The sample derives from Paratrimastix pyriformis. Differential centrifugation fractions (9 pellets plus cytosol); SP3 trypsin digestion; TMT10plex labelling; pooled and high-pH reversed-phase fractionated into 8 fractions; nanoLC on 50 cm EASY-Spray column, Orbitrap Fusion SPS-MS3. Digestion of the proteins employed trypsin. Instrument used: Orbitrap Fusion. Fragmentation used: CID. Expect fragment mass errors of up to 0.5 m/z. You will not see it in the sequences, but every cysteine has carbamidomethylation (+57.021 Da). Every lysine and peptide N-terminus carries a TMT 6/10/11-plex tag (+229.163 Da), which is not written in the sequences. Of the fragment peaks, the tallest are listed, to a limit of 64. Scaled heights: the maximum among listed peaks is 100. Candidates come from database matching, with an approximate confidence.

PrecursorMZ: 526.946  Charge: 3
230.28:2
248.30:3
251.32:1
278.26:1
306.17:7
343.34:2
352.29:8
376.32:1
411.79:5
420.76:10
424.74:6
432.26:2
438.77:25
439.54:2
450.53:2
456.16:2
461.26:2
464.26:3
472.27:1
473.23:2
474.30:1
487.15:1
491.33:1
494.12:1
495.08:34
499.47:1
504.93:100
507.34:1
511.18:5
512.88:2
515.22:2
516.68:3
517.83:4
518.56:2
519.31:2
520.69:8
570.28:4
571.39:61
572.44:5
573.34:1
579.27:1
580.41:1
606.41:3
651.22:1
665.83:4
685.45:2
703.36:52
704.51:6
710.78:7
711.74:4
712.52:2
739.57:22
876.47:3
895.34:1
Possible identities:
1) LIDPAHPSSPCR [firm, 99%]
Modified residues: only the fixed ones
Intensity explained: 69%
Bond coverage: 4 of 11
Fragment matches:
y9++	504.93
b3	571.39
y6	703.36
b6++	438.77
b5	739.57
y7++	420.76
y6++	352.29
y6 13C	704.51
b3 13C	572.44
y7-H2O++	411.79
b6	876.47
y5	606.41